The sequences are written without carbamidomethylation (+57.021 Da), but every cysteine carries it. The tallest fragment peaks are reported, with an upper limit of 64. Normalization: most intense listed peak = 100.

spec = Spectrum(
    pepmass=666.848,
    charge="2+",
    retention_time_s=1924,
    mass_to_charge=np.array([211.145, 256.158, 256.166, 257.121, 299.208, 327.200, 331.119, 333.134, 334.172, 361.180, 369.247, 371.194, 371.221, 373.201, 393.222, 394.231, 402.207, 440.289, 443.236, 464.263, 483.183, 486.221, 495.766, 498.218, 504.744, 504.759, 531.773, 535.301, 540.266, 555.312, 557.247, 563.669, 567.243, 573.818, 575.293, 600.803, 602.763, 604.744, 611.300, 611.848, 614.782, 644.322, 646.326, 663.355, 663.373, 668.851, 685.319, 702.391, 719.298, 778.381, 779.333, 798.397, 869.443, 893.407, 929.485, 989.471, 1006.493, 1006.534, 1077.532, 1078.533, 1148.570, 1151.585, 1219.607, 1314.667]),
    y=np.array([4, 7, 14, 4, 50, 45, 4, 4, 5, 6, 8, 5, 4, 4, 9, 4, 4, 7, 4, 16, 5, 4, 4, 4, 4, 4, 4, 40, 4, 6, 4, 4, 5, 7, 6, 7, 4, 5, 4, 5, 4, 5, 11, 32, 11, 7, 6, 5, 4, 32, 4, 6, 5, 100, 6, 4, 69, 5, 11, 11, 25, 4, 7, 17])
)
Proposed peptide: LAAAIDDQAAFAR (prob. 99%)
Chemical formula: C58H93N17O19 | Calculated monoisotopic mass: 1331.6834 Da | Intensity explained: 69% | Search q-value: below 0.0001 | Taxon: Caulobacter vibrioides | Order taken from the database: F11-R13
Annotated peaks: {"b3": 256.166, "a4": 299.208, "b4": 327.200, "AAID internal": 371.194, "y3": 393.222, "b5": 440.289, "y4": 464.263, "y5": 535.301, "b6": 555.312, "y6-17": 646.326, "y6": 663.355, "y7": 778.381, "b8": 798.397, "b9": 869.443, "y8": 893.407, "y9-17": 989.471, "y9": 1006.493, "y10": 1077.532, "y10 13C": 1078.533, "y11": 1148.570, "y12": 1219.607}

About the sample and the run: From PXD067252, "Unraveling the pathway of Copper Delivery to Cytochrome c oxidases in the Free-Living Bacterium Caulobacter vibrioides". Taxon: Caulobacter vibrioides NA1000. Experimental condition: strain: NA1000; material: whole cells. The sample was digested using trypsin. Acquisition instrument: timsTOF Pro.